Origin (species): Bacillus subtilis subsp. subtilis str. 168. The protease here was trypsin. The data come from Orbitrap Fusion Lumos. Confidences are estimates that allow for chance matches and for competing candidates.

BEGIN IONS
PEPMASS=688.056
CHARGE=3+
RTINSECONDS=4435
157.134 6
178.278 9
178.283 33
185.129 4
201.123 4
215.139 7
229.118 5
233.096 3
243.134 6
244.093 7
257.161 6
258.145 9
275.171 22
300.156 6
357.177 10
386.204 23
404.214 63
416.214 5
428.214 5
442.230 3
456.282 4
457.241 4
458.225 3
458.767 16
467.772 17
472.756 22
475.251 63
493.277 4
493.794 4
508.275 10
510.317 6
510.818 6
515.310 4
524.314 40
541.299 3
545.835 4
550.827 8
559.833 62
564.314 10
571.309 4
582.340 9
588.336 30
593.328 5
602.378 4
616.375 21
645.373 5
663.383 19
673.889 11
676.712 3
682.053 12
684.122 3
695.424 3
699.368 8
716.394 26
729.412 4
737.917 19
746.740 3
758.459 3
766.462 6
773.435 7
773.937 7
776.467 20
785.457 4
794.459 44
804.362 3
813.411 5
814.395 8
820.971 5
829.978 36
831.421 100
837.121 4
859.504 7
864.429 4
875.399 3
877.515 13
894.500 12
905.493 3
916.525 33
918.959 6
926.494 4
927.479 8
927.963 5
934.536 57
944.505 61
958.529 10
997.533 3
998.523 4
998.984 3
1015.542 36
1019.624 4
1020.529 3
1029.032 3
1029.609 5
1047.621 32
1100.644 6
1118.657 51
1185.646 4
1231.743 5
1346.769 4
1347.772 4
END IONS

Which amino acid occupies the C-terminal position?
It is lysine (K).

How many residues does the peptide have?
Peptide length = 19 residues.

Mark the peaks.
[(275.17, "y_2"), (404.21, "y_3"), (475.25, "y_4"), (588.34, "y_5"), (716.39, "y_6"), (831.42, "y_7"), (416.21, "y_7++"), (944.51, "y_8"), (472.76, "y_8++"), (1015.54, "y_9"), (508.28, "y_9++"), (1185.65, "y_11"), (593.33, "y_11++"), (243.13, "b_2"), (493.28, "b_4"), (564.31, "b_5"), (663.38, "b_6"), (776.47, "b_7"), (877.52, "b_8"), (934.54, "b_9"), (467.77, "b_9++"), (1047.62, "b_10"), (524.31, "b_10++"), (1118.66, "b_11"), (559.83, "b_11++"), (1231.74, "b_12"), (616.38, "b_12++"), (1346.77, "b_13"), (673.89, "b_13++"), (737.92, "b_14++"), (794.46, "b_15++"), (829.98, "b_16++"), (894.50, "b_17++"), (958.53, "b_18++"), (257.16, "y_2-H2O"), (258.15, "y_2-NH3"), (386.20, "y_3-H2O"), (457.24, "y_4-H2O"), (458.23, "y_4-NH3"), (571.31, "y_5-NH3"), (699.37, "y_6-NH3"), (813.41, "y_7-H2O"), (814.40, "y_7-NH3"), (926.49, "y_8-H2O"), (927.48, "y_8-NH3"), (997.53, "y_9-H2O"), (998.52, "y_9-NH3"), (645.37, "b_6-H2O"), (758.46, "b_7-H2O"), (859.50, "b_8-H2O"), (916.53, "b_9-H2O"), (458.77, "b_9-H2O++"), (1029.61, "b_10-H2O"), (515.31, "b_10-H2O++"), (1100.64, "b_11-H2O"), (550.83, "b_11-H2O++"), (820.97, "b_16-H2O++"), (215.14, "a_2"), (1019.62, "a_10"), (682.05, "precursor-H2O+++"), (157.13, "internal-LA-CO"), (185.13, "internal-LA"), (201.12, "internal-LD-CO"), (229.12, "internal-LD"), (244.09, "internal-DQ"), (300.16, "internal-ALD"), (357.18, "internal-LDQ"), (428.21, "internal-ALDQ"), (442.23, "internal-QLAE"), (1347.77, "b_13 isotope")]

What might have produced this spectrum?
EIIHAVLTGLALDQLAEQK (99%)

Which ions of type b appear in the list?
b2, b4, b5, b6, b7, b8, b9, b10, b11, b12, b13, b14, b15, b16, b17 and b18.